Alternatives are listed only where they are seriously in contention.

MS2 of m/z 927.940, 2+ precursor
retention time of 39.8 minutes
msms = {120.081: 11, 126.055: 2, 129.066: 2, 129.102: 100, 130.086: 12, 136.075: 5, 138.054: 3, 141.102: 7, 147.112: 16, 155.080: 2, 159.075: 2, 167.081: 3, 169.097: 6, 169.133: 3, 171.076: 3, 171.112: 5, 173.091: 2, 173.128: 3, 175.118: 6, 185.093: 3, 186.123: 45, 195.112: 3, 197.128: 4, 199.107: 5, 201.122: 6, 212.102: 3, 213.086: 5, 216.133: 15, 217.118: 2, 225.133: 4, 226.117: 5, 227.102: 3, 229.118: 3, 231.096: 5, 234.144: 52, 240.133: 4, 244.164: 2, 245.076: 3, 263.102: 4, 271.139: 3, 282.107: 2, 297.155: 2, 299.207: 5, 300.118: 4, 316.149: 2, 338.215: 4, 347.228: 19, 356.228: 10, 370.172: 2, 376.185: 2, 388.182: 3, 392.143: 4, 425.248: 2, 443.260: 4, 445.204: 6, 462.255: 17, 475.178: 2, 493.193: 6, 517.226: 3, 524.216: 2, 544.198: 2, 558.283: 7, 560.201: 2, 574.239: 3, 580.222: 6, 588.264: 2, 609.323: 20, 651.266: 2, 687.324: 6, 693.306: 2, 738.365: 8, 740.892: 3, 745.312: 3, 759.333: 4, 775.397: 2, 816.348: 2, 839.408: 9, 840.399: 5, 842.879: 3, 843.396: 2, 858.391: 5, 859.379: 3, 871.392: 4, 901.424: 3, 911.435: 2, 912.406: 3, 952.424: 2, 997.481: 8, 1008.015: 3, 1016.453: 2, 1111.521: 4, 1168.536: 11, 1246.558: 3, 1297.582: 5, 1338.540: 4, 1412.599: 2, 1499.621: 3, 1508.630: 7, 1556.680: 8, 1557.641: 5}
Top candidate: IGKGSDEGNASTEFDISK
Match probability: 99%
PTMs: none
Matched intensity: 73%
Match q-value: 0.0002
Observed mass: 1853.865 Da
Ion assignments: y1 (147.112), y2 (234.144), y3 (347.228), y4 (462.255), y5 (609.323), y6 (738.365), y7 (839.408), y9 (997.481), y10 (1111.521), y11 (1168.536), y12 (1297.582), y13 (1412.599), y15 (1556.680), y16²⁺ (842.879), y17²⁺ (871.392), b2 (171.112), b3 (299.207), b4 (356.228), b5 (443.260), b6 (558.283), b7 (687.324), b9 (858.391), b11 (1016.453), b13 (1246.558), b15 (1508.630), y1-H2O (129.102), y1-NH3 (130.086), y2-H2O (216.133), y2-NH3 (217.118), b4-H2O (338.215), b5-H2O (425.248), b10-NH3 (912.406), internal AS (159.075), internal IS-CO (173.128), internal GK (186.123), internal IS (201.122), internal TE-H2O (213.086), internal DI (229.118), internal TE (231.096), internal DE (245.076), internal FD (263.102), internal DIS (316.149), internal FDI (376.185), internal KGSD (388.182), internal EFD (392.143), internal TEFD (493.193), imm. F (120.081)

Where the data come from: Experimental condition: material: conidial surface peptides (trypsin shaving); medium: potato dextrose agar. Peptides were generated by digestion with trypsin. Instrument | Q Exactive HF.